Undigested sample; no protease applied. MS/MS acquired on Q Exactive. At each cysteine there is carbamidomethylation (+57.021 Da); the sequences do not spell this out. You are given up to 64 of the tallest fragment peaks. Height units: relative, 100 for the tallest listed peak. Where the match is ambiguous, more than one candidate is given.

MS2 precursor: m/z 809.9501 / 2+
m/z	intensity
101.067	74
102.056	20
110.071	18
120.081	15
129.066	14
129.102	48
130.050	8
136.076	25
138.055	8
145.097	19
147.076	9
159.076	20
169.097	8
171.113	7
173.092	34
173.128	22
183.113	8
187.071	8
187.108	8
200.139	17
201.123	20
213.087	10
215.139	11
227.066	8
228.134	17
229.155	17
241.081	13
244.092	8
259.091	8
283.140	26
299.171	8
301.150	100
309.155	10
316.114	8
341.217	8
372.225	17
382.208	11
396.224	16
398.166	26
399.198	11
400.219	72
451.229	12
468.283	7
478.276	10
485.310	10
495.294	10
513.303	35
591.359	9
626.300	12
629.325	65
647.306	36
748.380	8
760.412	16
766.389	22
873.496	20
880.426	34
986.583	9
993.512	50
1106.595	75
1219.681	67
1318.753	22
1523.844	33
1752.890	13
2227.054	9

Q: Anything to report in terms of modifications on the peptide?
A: No reportable modification.

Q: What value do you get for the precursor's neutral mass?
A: The value is 1617.886 Da, the product of (m/z − 1.00728) and 2.

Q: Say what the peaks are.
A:
- 147.076: y2 +AG
- 629.325: y7
- 766.389: y8 +H
- 880.426: y9 +N
- 993.512: y10 +L
- 1106.595: y11 +I
- 1219.681: y12 +I
- 1318.753: y13 +V
- 173.092: b2 +TA
- 301.150: b3 +Q
- 400.219: b4 +V
- 513.303: b5 +I
- 129.066: y2-H2O
- 748.380: y8-H2O
- 283.140: b3-H2O
- 382.208: b4-H2O
- 495.294: b5-H2O
- 145.097: a2
- 372.225: a4
- 485.310: a5
- 159.076: int SA
- 173.128: int IS-CO
- 183.113: int IS-H2O
- 200.139: int QV-CO
- 201.123: int IS
- 228.134: int QV
- 299.171: int AQV
- 341.217: int QVI
- 396.224: int PGQI
- 478.276: int ILNH
- 110.071: Imm-H

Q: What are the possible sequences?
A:
1) TAQVIILNHPGQISAG (99%)